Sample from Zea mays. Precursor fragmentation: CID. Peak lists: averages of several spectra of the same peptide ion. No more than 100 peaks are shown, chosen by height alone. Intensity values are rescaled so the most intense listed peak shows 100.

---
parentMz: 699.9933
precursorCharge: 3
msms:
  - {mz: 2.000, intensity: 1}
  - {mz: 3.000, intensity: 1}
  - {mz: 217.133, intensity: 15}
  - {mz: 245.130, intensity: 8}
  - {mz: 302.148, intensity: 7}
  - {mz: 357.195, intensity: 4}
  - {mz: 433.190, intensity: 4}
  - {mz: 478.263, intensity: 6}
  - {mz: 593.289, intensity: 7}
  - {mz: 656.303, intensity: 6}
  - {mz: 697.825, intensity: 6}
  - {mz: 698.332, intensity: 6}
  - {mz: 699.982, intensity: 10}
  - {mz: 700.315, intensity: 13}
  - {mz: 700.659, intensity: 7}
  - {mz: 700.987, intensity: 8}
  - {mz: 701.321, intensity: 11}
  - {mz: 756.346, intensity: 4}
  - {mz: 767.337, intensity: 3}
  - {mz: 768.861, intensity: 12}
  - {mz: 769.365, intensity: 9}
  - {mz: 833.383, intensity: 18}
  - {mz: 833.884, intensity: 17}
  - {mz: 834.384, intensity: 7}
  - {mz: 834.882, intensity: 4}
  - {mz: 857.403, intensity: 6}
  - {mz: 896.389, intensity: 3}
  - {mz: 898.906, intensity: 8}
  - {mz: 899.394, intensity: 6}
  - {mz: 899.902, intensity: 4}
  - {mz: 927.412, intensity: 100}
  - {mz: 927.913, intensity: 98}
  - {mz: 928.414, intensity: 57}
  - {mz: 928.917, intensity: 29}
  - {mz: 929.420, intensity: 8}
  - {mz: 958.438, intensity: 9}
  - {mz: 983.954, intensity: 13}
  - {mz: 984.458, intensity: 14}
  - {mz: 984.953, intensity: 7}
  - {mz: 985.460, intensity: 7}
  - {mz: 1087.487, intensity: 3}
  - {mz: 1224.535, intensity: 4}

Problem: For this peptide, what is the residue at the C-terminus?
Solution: Lysine, written K.

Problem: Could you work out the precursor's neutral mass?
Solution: First m/z − 1.00728, then × 3: 2096.958 Da.

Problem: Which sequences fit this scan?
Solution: MIGMEAAGIHETTYN(+0.98)SIMK, very strong, 99%

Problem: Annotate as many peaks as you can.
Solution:
217.13 a_2
245.13 b_2
302.15 b_3
433.19 b_4
478.26 y_4
593.29 y_5
656.30 y_18+++
697.83 y_12++
698.33 y_12++ iso1
699.98 precursor+++
700.32 precursor+++ iso1
700.66 precursor+++ iso2
700.99 precursor+++ iso3
756.35 y_6
768.86 y_14++
769.37 y_14++ iso1
833.38 y_15++
833.88 y_15++ iso1
834.38 y_15++ iso2
834.88 y_15++ iso3
857.40 y_7
898.91 y_16++
899.39 y_16++ iso1
899.90 y_16++ iso2
927.41 y_17++
927.91 y_17++ iso1
928.41 y_17++ iso2
928.92 y_17++ iso3
958.44 y_8
983.95 y_18++
984.46 y_18++ iso1
984.95 y_18++ iso2
985.46 y_18++ iso3
1087.49 y_9
1224.54 y_10